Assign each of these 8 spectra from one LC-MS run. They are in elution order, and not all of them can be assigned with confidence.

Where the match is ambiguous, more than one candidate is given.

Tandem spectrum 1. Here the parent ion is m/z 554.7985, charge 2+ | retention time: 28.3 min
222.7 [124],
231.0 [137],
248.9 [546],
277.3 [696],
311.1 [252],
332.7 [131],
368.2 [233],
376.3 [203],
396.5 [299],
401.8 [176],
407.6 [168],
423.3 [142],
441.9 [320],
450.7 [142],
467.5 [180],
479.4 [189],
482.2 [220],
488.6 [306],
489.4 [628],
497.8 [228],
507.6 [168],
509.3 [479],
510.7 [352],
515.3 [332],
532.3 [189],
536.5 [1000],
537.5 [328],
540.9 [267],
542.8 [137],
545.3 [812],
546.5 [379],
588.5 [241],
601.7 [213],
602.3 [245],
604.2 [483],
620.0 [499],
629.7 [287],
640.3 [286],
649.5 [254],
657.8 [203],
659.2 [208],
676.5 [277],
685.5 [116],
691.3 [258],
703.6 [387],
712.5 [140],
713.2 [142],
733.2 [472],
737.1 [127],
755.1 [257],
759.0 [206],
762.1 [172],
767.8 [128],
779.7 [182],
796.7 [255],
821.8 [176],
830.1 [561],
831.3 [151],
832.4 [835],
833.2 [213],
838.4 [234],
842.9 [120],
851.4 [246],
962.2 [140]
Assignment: YLETLLNDK
Match confidence: firm, 99%
Next best: none
Interpreted peaks: 376.3 [y3+], 489.4 [y4+], 703.6 [y6+], 832.4 [y7+], 277.3 [b2+], 602.3 [y5+ or b5-H2O+]

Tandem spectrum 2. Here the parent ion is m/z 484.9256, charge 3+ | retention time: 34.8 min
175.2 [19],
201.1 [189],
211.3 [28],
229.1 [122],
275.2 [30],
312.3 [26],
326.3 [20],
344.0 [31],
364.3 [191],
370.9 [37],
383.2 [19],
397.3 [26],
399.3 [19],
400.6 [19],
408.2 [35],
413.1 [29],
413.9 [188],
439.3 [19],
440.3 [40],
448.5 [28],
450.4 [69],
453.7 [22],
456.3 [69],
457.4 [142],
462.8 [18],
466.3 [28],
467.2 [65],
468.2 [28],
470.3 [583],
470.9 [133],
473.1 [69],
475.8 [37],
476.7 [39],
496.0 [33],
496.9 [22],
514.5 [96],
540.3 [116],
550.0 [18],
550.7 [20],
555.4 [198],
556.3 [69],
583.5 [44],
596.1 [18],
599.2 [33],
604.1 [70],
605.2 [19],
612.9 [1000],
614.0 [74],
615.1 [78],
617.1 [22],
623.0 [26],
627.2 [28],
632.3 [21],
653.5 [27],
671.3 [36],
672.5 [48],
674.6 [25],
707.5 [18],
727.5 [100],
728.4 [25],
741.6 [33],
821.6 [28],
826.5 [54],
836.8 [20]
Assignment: DLDGIIVPGGFGHR
Match confidence: firm, 99%
Next best: none
Interpreted peaks: 312.3 [y2+], 727.5 [y7+], 826.5 [y8+], 413.9 [y8++], 470.3 [y9++], 612.9 [y12++], 229.1 [b2+], 514.5 [b5+], 201.1 [a2+ or b4++], 555.4 [y11++ or y5-H2O+], 728.4 [y7+ 13C]

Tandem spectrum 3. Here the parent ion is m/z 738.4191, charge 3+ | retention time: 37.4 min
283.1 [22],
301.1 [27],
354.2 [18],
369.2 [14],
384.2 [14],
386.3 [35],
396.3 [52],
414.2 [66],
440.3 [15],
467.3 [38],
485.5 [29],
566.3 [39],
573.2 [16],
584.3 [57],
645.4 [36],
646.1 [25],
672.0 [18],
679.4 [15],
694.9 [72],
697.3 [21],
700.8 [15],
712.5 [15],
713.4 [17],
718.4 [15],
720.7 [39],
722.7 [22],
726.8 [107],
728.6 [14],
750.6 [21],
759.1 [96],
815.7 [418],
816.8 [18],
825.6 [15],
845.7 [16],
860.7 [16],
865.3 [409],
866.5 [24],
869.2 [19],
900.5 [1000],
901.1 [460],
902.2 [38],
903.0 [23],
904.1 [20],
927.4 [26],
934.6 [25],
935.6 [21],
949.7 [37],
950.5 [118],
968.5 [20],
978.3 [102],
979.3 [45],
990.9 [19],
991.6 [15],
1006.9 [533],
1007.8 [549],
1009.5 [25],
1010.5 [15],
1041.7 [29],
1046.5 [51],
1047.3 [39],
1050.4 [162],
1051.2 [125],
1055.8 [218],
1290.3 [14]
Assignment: LSGGVAVIQVGAATETELKEIK
Match confidence: firm, 99%
Next best: none
Interpreted peaks: 645.4 [y12++], 759.1 [y14++], 815.7 [y15++], 865.3 [y16++], 900.5 [y17++], 950.5 [y18++], 978.3 [y19++], 1006.9 [y20++], 1050.4 [y21++], 414.2 [b5+], 584.3 [b7+], 697.3 [b8+], 467.3 [b6-H2O+], 566.3 [b7-H2O+]

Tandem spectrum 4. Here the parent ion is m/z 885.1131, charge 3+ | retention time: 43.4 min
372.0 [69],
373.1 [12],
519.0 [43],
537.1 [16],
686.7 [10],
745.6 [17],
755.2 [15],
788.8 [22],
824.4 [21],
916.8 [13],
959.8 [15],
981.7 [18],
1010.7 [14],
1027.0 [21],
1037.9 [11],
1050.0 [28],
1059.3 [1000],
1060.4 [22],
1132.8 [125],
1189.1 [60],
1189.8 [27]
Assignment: EM(ox)LFPTSAIAGM(ox)GLDKDVALITDGR
Match confidence: good, 90%
Next best: none
Interpreted peaks: 745.6 [y7+], 788.8 [y15++], 824.4 [y16++], 1059.3 [y21++], 1132.8 [y22++], 1189.1 [y23++]

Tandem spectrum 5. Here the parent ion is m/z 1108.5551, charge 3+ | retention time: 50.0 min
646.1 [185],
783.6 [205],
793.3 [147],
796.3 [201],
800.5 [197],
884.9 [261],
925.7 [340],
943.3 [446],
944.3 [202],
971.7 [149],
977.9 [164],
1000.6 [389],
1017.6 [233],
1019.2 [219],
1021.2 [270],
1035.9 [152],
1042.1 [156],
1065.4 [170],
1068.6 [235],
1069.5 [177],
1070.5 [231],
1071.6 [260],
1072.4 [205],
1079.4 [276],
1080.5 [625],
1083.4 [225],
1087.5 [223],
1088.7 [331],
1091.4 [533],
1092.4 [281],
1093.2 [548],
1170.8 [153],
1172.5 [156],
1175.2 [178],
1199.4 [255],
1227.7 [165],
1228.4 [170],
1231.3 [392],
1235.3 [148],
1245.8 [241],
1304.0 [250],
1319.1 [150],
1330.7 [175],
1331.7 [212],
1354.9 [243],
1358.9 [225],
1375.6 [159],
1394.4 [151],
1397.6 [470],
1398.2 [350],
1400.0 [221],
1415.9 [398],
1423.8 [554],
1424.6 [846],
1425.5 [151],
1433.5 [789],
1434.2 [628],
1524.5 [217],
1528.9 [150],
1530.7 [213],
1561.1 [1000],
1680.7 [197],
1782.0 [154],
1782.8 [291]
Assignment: VM(ox)VLPNLYGDILTDEAAEFQGGVGTAGSANIGK
Match confidence: tentative, 60%
Next best: another sequence or form - tentative, 40%
Interpreted peaks: 1088.7 [y13+], 1433.5 [y29++], 783.6 [b7+], 1561.1 [b31++], 800.5 [y9-H2O+], 1071.6 [y13-NH3+], 1330.7 [b26-H2O++]

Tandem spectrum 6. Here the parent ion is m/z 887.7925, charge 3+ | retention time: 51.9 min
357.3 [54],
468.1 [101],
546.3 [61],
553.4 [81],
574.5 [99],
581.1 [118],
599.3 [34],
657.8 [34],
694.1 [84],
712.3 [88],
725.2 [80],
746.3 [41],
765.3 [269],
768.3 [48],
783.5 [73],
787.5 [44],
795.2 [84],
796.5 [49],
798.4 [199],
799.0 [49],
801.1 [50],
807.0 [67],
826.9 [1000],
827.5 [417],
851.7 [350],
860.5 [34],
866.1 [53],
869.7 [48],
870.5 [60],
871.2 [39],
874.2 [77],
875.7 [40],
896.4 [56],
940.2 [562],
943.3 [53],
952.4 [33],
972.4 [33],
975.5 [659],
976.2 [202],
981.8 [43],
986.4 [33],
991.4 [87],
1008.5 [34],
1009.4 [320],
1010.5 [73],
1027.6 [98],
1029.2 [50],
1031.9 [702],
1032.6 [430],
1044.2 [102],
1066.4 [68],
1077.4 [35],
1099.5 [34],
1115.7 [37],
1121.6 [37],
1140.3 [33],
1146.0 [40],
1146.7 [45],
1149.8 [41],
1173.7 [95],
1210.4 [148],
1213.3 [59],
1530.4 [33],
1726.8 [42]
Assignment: ELQDIIAILGM(ox)DELSDADKITVSR
Match confidence: good, 90%
Next best: none
Interpreted peaks: 725.2 [y13++], 798.4 [y14++], 826.9 [y15++], 940.2 [y17++], 975.5 [y18++], 1031.9 [y19++], 1146.0 [y21++], 1210.4 [y22++], 599.3 [b5+], 712.3 [b6+], 783.5 [b7+], 896.4 [b8+], 1009.4 [b9+], 1044.2 [b19++], 468.1 [b4-H2O+], 581.1 [b5-H2O+], 765.3 [b7-H2O+], 991.4 [b9-H2O+], 1010.5 [b9+ 13C]

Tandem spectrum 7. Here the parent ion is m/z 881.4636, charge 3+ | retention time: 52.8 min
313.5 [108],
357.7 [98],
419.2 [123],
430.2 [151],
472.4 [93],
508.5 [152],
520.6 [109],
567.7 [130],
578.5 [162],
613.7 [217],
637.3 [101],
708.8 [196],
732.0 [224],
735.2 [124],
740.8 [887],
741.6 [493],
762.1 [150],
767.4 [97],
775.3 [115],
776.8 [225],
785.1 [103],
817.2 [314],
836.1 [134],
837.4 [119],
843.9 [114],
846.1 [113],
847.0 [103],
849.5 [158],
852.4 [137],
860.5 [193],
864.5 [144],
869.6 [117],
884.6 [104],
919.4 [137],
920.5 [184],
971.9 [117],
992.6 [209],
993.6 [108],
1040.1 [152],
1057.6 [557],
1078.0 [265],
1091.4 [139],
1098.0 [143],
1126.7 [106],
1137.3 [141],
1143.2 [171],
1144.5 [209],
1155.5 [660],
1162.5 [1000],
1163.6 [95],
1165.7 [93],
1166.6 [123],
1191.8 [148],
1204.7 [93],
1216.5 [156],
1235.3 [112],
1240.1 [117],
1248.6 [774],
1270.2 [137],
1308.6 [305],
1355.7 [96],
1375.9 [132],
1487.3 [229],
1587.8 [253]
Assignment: GLSTAVGDEGGFAPDLPTADAVIDLIK
Match confidence: good, 90%
Next best: none
Interpreted peaks: 1155.5 [y11+], 578.5 [y11++], 740.8 [y14++], 776.8 [y15++], 1057.6 [y21++], 430.2 [b5+], 1091.4 [b12+], 1162.5 [b13+], 1078.0 [b23++], 1248.6 [b26++], 1144.5 [b13-H2O+], 735.2 [b16-H2O++], 1126.7 [b24-H2O++], 971.9 [b21++ or y19++], 1163.6 [b13+ 13C]

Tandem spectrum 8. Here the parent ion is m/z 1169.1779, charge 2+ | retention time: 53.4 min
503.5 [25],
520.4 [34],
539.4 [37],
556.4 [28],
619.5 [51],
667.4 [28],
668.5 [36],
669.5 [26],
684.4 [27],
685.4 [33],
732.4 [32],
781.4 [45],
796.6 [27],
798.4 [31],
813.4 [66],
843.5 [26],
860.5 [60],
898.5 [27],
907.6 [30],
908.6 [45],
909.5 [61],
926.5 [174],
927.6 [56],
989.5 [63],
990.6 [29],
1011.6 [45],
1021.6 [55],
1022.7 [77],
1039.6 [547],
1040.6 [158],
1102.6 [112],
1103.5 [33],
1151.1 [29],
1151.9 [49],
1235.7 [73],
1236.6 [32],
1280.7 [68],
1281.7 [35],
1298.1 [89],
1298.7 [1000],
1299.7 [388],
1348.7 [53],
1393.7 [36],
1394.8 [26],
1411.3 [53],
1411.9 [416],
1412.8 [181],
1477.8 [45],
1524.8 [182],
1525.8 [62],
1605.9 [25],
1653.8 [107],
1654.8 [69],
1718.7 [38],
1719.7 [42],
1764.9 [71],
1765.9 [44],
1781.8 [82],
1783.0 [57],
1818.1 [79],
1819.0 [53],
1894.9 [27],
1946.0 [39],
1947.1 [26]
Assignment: KISNIQEILPVLEQIVQTGSK
Match confidence: firm, 99%
Next best: none
Interpreted peaks: 520.4 [y5+], 732.4 [y7+], 860.5 [y8+], 989.5 [y9+], 1102.6 [y10+], 1298.7 [y12+], 1411.9 [y13+], 1524.8 [y14+], 1653.8 [y15+], 1781.8 [y16+], 556.4 [b5+], 684.4 [b6+], 813.4 [b7+], 926.5 [b8+], 1039.6 [b9+], 1235.7 [b11+], 1348.7 [b12+], 1477.8 [b13+], 1605.9 [b14+], 1818.1 [b16+], 1946.0 [b17+], 843.5 [y8-NH3+], 1280.7 [y12-H2O+], 1764.9 [y16-NH3+], 539.4 [b5-NH3+], 667.4 [b6-NH3+], 908.6 [b8-H2O+], 909.5 [b8-NH3+], 1021.6 [b9-H2O+], 898.5 [a8+], 1011.6 [a9+], 927.6 [b8+ 13C], 990.6 [y9+ 13C], 1040.6 [b9+ 13C], 1103.5 [y10+ 13C], 1236.6 [b11+ 13C], 1299.7 [y12+ 13C], 1412.8 [y13+ 13C], 1525.8 [y14+ 13C], 1654.8 [y15+ 13C], 1765.9 [y16-NH3+ 13C], 1783.0 [y16+ 13C], 1819.0 [b16+ 13C], 1947.1 [b17+ 13C]

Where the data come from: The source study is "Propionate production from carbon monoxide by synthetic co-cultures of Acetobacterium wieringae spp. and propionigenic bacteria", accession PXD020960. The study's record names Acetobacterium wieringae and Anaerotignum neopropionicum DSM 3847. The study asks how a synthetic co-culture of the carboxydotrophic acetogen Acetobacterium wieringae strain JM and the propionigenic Anaerotignum neopropionicum converts carbon monoxide into propionate. Co-cultures grown on CO with acetate were sampled for proteomics at the acetogenic phase (day 4) and at later propionigenic phases (days 11 and 15); gel lanes were cut into slices and measured separately. Conditions of this sample: strain: Acetobacterium wieringae strain JM + Anaerotignum neopropionicum DSM 3847; material: cell pellet; treatment: carbon monoxide with 20 mM acetate; medium: basal medium with 1 mM formate, 0.1 g/L yeast extract, 20 mM acetate, CO/N2/CO2 (50:30:20) headspace; time: day 4; extract: SDS lysate, in-gel trypsin digest; fraction: gel slice 2. Enzyme used for proteolysis: trypsin. MS2 spectra: CID, acquired on LTQ Orbitrap. Fragment m/z values are accurate only to about 0.5.